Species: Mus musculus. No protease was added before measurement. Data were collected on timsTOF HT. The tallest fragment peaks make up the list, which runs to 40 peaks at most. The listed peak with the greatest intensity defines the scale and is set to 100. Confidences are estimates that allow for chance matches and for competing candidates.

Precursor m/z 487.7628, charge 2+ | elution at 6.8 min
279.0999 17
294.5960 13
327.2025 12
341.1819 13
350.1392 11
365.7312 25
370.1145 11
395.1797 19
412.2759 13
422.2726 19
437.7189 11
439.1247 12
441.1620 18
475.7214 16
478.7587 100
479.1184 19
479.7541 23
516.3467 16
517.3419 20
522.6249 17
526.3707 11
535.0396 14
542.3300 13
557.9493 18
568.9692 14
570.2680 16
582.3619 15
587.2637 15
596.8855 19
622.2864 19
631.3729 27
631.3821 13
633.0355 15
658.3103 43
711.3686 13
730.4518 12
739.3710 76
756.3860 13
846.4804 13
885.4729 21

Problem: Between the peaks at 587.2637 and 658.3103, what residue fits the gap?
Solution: With a residue mass of 71.0371, alanine (A) matches the gap of 71.0466.

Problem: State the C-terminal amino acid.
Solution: Alanine (A).

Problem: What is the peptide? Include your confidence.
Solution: EDVDKAVKA, confident, 99%

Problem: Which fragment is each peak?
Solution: 478.7587 parent-H2O++, 739.3710 b7-H2O, 658.3103 b6, 631.3729 y6, 365.7312 y7++, 885.4729 b8, 441.1620 b4-H2O, 516.3467 y5, 587.2637 b5, 730.4518 y7

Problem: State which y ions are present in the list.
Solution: y5, y6 and y7.

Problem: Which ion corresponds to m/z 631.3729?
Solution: m/z 631.3729: y6, the last 6 residues (DKAVKA), charge 1+.

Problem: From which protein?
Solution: Aldehyde dehydrogenase, mitochondrial (Aldh2, P47738), residues 76 to 84.